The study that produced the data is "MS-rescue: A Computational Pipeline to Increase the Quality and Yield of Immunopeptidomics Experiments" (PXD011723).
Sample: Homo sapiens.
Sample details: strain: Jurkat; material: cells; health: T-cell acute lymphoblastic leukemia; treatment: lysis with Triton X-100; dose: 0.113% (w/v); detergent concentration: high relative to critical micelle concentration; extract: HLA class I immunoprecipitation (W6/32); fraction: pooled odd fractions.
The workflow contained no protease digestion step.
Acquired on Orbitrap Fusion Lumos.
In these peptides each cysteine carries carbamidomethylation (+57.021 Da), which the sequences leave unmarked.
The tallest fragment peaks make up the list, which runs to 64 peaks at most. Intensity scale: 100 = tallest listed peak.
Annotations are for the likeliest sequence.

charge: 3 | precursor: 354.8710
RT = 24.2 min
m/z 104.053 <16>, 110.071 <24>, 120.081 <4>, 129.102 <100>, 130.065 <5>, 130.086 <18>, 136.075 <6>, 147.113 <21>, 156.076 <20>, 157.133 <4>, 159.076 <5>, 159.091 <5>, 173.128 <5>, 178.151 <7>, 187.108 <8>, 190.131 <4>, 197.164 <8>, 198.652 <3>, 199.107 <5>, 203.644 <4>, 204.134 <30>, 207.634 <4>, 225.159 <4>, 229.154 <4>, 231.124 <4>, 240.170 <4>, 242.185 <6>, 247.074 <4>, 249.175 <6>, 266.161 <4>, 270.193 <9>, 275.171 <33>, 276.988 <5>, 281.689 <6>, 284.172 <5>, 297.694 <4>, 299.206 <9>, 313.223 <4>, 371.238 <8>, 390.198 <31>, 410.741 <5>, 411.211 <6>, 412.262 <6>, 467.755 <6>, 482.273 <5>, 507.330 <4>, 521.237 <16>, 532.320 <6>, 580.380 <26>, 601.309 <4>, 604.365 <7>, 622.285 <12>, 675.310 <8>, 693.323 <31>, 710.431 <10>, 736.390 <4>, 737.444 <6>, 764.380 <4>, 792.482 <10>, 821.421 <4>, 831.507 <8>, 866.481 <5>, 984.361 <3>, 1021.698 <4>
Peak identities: 104.05 is immonium M, 129.10 is y1-H2O+, 130.09 is y1-NH3+, 147.11 is y1+, 187.11 is y2-NH3+, 204.13 is y2+, 225.16 is b2-NH3+, 242.19 is b2+, 275.17 is y3+, 313.22 is internal-LKA, 390.20 is y4+, 411.21 is y8++, 467.76 is y9++, 521.24 is y5+, 622.29 is y6+, 675.31 is y7-H2O+, 693.32 is y7+, 821.42 is y8+
Best candidate: KLKATMDAGK 99%
PTMs: none
Mass error: +0.8 ppm
Matched intensity: 54%
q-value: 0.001
Source protein: Adenylate kinase 2, mitochondrial (AK2, P54819)